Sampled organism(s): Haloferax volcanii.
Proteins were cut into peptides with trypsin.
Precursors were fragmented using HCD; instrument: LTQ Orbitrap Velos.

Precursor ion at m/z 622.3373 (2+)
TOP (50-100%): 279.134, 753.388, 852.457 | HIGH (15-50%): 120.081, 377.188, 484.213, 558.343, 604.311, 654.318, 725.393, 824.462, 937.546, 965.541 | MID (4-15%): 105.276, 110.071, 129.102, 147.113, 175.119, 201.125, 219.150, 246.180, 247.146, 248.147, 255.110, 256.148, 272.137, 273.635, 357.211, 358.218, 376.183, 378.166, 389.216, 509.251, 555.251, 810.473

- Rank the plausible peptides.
  1) DRPDAVVVLPY: very high, 99%

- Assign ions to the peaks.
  {"255.110": "b2-17", "272.137": "b2", "279.134": "y2", "484.213": "b4", "555.251": "b5", "654.318": "b6", "725.393": "a7", "753.388": "b7", "824.462": "a8", "852.457": "b8", "937.546": "a9", "965.541": "b9"}

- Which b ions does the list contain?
  b2, b4, b5, b6, b7, b8 and b9.

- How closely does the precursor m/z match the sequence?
  Using the theoretical m/z of 622.3377, one obtains an error of -0.6 ppm.

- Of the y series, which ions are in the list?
  y2.

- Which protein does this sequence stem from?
  NAD(P)H-dependent oxidoreductase subunit E (JK351_03005, A0A8T5CJ66), residues 197 to 207 (not unique: other genes encoding it, 2).